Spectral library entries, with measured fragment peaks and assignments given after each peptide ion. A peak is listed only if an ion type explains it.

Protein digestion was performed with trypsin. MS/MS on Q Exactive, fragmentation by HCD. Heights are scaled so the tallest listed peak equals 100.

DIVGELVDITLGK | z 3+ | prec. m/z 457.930
102.055; 6.37 (imm(E))
129.102; 12.36 (y(1)-H2O)
130.086; 4.06 (y(1)-NH3)
147.113; 7.21 (y(1))
157.097; 9.99 (internal VG)
159.076; 2.78 (internal GE-CO)
185.165; 4.46 (internal IV-CO)
186.124; 5.84 (y(2)-H2O)
187.071; 8.74 (internal GE)
187.107; 2.62 (y(2)-NH3)
187.144; 5.90 (internal IT-CO)
197.128; 3.68 (internal IT-H2O)
201.123; 100.00 (a(2))
204.134; 33.81 (y(2))
213.160; 2.87 (internal IV)
215.103; 3.62 (internal VD)
215.139; 6.15 (internal IT)
229.118; 40.83 (b(2))
243.134; 2.81 (internal EL)
272.160; 2.43 (internal TLG)
286.140; 20.47 (internal VGE)
300.155; 8.90 (internal GEL)
312.155; 10.16 (internal DIT-H2O)
317.218; 15.53 (y(3))
328.187; 10.74 (b(3))
330.166; 11.45 (internal DIT)
385.208; 6.74 (b(4))
399.223; 6.50 (internal IVGE)
418.266; 26.25 (y(4))
486.256; 5.93 (a(5))
496.239; 3.36 (b(5)-H2O)
514.251; 12.92 (b(5))
531.350; 10.82 (y(5))
599.340; 2.81 (a(6))
627.334; 3.37 (b(6))
646.377; 34.24 (y(6))
745.445; 8.82 (y(7))
858.529; 2.54 (y(8))
1044.597; 3.85 (y(10))
Estimated confidence: 99%

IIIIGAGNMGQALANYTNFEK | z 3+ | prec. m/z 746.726
157.133; 8.92 (internal AL-CO)
171.113; 4.22 (internal IG)
172.072; 5.65 (internal GN)
185.129; 8.38 (internal AL)
186.087; 13.01 (internal GQ)
199.180; 82.13 (a(2))
216.098; 5.73 (internal TN)
227.175; 100.00 (b(2))
242.150; 3.95 (internal IGA)
257.124; 4.56 (internal GQA)
258.145; 7.89 (y(2)-H2O)
276.155; 8.69 (y(2))
278.114; 4.31 (internal NY)
284.197; 7.95 (internal IIG)
299.171; 3.87 (internal LAN)
300.130; 5.63 (internal GAGN)
340.259; 44.65 (b(3))
355.233; 7.18 (internal IIGA)
379.161; 2.49 (internal NYT)
397.281; 5.59 (internal IIIG)
423.223; 12.65 (y(3))
431.171; 9.52 (internal NMGQ)
453.344; 5.81 (b(4))
520.239; 5.30 (y(4)-NH3)
537.267; 18.52 (y(4))
581.402; 4.64 (b(6))
638.314; 25.73 (y(5))
735.438; 3.99 (b(8)-NH3)
752.467; 8.34 (b(8))
801.377; 20.01 (y(6))
883.509; 4.40 (b(9))
898.395; 4.98 (y(7)-NH3)
915.420; 35.28 (y(7))
969.439; 4.88 (y(8)-NH3)
970.436; 5.22 (y(8)-NH3 13C)
986.457; 40.60 (y(8))
1099.543; 24.18 (y(9))
1139.624; 8.60 (b(12))
1153.548; 4.20 (y(10)-NH3)
1170.581; 17.79 (y(10))
1281.609; 4.29 (y(11)-NH3)
1355.656; 13.06 (y(12))
1486.696; 2.33 (y(13))
Estimated confidence: 99%